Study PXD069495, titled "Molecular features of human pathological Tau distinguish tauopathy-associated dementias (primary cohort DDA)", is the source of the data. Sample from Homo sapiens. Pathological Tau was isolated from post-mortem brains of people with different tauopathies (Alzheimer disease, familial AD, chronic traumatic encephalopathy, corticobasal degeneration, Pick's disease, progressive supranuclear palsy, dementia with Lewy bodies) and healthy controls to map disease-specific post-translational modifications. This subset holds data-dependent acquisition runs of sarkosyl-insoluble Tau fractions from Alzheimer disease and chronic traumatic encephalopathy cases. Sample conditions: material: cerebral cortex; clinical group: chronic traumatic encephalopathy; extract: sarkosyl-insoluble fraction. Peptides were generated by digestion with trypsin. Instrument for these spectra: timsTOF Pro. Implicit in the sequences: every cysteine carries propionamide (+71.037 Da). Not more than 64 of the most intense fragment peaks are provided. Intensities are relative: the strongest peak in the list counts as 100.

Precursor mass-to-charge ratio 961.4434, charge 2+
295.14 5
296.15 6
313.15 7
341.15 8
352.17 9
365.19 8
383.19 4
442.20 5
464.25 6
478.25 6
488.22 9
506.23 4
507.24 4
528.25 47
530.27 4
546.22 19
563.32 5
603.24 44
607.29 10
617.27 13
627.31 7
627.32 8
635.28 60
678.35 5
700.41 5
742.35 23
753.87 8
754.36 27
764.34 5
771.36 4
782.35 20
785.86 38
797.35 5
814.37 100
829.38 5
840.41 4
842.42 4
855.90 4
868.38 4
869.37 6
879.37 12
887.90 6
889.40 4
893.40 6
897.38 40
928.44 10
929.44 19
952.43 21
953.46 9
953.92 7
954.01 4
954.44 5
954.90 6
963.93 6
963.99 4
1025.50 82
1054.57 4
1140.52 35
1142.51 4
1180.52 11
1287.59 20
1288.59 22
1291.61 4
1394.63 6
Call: FFGPGEFDPSVDVYAM[+15.9949]K - confident, 99%
Chemical formula: C90H124N18O27S; Bond coverage: 12 of 16; Protein: Phosphatidylinositol 5-phosphate 4-kinase type-2 beta (PIP4K2B, P78356); Species: Homo sapiens; Measured neutral mass: 1920.872 Da; Stretches of unproven order: P4-G5, S10-V11, A15-K17
Annotation:
295.14 b2
341.15 internal GPGE
352.17 b3
365.19 y3
464.25 y4-CH4SO
478.25 a5
506.23 b5
528.25 y4
546.22 internal PGEFD
563.32 y5-CH4SO
607.29 a6
617.27 b6-H2O
627.32 y5
635.28 b6
678.35 y6-CH4SO
742.35 y6
754.36 a7
764.34 b7-H2O
782.35 b7
785.86 y14^2
814.37 y15^2
855.90 y16-CH4SO^2
879.37 b8-H2O
887.90 y16^2
897.38 b8
928.44 y8
929.44 precursor-CH4SO^2
952.43 precursor-H2O^2
1025.50 y9
1140.52 y10
1180.52 b11
1287.59 y11
1288.59 y11 M+1
1394.63 b13